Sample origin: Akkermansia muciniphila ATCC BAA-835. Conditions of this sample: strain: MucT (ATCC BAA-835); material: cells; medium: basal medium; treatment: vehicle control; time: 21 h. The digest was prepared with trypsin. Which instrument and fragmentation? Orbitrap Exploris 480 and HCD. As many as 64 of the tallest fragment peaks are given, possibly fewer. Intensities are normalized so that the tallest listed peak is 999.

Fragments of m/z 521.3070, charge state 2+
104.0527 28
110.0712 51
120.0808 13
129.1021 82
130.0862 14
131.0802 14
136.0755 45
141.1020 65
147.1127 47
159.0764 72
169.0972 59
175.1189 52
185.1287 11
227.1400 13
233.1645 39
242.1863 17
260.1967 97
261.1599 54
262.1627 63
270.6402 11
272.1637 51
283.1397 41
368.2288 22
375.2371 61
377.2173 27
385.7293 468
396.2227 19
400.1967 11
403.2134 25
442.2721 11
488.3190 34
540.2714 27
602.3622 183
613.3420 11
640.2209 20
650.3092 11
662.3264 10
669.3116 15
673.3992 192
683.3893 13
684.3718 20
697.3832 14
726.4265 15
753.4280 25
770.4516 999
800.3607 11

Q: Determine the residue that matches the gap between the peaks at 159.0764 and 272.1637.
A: The residue mass of leucine or isoleucine (L/I) is 113.0841, which matches the gap of 113.0873.

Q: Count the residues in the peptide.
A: It contains 10 residues.

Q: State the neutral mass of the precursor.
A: 1040.599 Da = 2 × (m/z − 1.00728).

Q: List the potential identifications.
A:
1) TGIPANITVR (prob. 99%)

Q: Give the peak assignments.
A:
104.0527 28 ?
110.0712 51 ?
120.0808 13 ?
129.1021 82 ?
130.0862 14 ?
131.0802 14 a2
136.0755 45 ?
141.1020 65 int. PA-CO
147.1127 47 ?
159.0764 72 b2
169.0972 59 int. PA
175.1189 52 y1
185.1287 11 ?
227.1400 13 ?
233.1645 39 ?
242.1863 17 ?
260.1967 97 ?
261.1599 54 ?
262.1627 63 ?
270.6402 11 ?
272.1637 51 b3
283.1397 41 int. PAN
368.2288 22 ?
375.2371 61 y3
377.2173 27 y7-NH3++
385.7293 468 y7++
396.2227 19 int. IPAN
400.1967 11 ?
403.2134 25 ?
442.2721 11 y8++
488.3190 34 y4
540.2714 27 ?
602.3622 183 y5
613.3420 11 ?
640.2209 20 ?
650.3092 11 ?
662.3264 10 ?
669.3116 15 ?
673.3992 192 y6
683.3893 13 ?
684.3718 20 ?
697.3832 14 ?
726.4265 15 ?
753.4280 25 y7-NH3
770.4516 999 y7
800.3607 11 ?

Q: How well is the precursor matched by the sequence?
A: Calculation gives m/z 521.3062, hence an error of +1.5 ppm.